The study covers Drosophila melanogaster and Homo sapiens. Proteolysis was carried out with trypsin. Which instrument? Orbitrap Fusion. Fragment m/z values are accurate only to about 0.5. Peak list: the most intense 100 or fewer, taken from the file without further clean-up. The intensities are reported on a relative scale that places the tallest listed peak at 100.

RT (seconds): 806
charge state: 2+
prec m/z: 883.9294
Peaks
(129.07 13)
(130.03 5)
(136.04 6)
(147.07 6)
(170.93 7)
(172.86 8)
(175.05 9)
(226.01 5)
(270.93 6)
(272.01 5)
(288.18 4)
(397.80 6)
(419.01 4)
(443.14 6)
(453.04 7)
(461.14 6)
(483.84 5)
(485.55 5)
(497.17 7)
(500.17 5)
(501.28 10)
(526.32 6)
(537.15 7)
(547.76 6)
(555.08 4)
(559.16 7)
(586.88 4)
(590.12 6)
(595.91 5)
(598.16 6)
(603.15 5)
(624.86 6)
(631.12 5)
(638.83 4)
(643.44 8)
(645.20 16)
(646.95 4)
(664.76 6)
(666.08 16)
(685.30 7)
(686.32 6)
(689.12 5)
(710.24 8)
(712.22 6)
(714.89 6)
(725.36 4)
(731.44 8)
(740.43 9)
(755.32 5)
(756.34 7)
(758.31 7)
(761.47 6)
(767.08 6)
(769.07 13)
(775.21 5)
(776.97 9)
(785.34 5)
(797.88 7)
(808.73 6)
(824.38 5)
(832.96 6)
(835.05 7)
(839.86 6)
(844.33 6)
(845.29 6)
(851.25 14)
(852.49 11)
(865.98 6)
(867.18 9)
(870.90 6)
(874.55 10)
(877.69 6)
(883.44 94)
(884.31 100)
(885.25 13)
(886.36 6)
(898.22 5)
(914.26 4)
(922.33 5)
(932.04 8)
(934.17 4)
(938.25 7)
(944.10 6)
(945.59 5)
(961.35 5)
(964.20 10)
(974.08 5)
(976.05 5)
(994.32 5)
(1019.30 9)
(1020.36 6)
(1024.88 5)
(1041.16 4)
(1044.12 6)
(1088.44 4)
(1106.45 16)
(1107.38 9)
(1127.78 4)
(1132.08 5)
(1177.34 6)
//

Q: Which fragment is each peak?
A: 1106.45: y11+ | 645.20: y6+ | 501.28: y4+ | 175.05: y1+ | 1107.38: y11+ isotope | 740.43: y15++ | 1019.30: y10+ | 731.44: y15-H2O++ or b8-NH3+ | 758.31: y7+ | 1177.34: y12+ | 1020.36: y10+ isotope | 590.12: b6+ | 922.33: b10+ | 1088.44: y11-H2O+ | 288.18: b3+

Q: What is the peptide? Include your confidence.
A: SISSNTASSSSLGSPTQR 99%

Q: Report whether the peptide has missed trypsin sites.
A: There are none.